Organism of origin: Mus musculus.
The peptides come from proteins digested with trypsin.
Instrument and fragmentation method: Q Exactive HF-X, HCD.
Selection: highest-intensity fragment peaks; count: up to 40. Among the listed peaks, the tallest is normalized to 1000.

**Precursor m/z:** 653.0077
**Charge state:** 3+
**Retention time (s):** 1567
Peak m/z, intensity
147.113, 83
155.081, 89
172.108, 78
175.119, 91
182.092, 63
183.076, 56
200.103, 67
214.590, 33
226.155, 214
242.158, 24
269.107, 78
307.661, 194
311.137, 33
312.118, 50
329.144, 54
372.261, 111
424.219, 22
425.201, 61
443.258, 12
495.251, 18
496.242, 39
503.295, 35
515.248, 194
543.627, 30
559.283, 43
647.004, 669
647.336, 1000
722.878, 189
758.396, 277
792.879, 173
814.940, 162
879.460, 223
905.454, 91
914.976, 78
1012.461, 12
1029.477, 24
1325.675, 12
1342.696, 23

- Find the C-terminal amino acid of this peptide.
  K = lysine.

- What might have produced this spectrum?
  QAELAAQKAREEEERAK - 99%

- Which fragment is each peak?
  y1 +K 147.11, y4 +ERA 503.30, y9++ 559.28, y12++ +AQK 722.88, y13++ +A 758.40, y14++ +L 814.94, y14+++ 543.63, y15++ +E 879.46, y16++ +A 914.98, b2 +QA 200.10, b3 +E 329.14, b12 1325.68, y8-NH3++ 515.25, b2-H2O 182.09, b2-NH3 183.08, b3-H2O 311.14, b3-NH3 312.12, b4-H2O 424.22, b4-NH3 425.20, b5-H2O 495.25, b5-NH3 496.24, a2 172.11, precursor-H2O+++ 647.00, precursor-NH3+++ 647.34